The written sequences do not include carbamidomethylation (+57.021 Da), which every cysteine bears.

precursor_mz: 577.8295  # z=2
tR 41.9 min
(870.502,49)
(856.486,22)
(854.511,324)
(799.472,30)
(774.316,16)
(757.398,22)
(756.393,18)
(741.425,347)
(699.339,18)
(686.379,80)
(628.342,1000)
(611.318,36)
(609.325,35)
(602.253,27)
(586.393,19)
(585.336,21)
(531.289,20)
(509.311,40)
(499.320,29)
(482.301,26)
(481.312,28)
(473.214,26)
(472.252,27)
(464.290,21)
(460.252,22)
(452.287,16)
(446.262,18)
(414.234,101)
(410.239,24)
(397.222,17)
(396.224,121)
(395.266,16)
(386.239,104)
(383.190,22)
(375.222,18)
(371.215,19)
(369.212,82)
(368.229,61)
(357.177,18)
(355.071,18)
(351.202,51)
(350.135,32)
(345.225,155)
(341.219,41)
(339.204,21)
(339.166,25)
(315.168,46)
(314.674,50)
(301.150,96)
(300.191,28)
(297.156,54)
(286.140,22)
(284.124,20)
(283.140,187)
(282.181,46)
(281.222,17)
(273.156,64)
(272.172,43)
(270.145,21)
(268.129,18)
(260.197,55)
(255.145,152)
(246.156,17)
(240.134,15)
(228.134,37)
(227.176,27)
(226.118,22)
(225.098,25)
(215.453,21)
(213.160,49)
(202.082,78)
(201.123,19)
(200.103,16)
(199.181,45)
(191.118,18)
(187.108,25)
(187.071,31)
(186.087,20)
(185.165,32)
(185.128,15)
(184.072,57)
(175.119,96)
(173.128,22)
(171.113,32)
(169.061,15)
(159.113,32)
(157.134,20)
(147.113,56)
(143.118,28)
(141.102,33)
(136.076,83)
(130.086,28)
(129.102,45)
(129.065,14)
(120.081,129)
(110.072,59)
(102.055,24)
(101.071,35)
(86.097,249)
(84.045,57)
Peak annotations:
175.119 → y1
246.156 → y2
345.225 → y3
460.252 → y4
531.289 → y5
628.342 → y6
314.674 → y6^2+
741.425 → y7
371.215 → y7^2+
854.511 → y8
202.082 → b3
301.150 → b4
414.234 → b5
611.318 → y6-17
184.072 → b3-18
283.140 → b4-18
396.224 → b5-18
509.311 → b6-18
273.156 → a4
386.239 → a5
143.118 → int. VA-28
159.113 → int. SV-28
171.113 → int. VA
185.165 → int. VL-28
187.071 → int. AD
187.108 → int. SV
199.181 → int. LL-28
213.160 → int. VL
227.176 → int. LL
282.181 → int. LPA
284.124 → int. PAD
286.140 → int. ADV
300.191 → int. SVL
357.177 → int. ADVA
383.190 → int. PADV
395.266 → int. LLPA
86.097 → Imm-L/I
Best match: GGSVLLPADVAR
Estimated confidence: near certain, 99%
Modifications: none
Chemical formula: C50H87N15O16
Precursor mass error: -0.9 ppm
Matched intensity: 63%
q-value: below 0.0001
Protein: Short chain dehydrogenase (FRAAL3052, Q0RLA9)
Species: Frankia alni
Neutral mass: 1153.644 Da
Residues whose order the peaks leave open: G1-S3

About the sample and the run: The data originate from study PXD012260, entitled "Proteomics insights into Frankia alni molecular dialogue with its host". The sample analysed here came from Frankia alni ACN14a. Protease used: trypsin. Run on Q Exactive.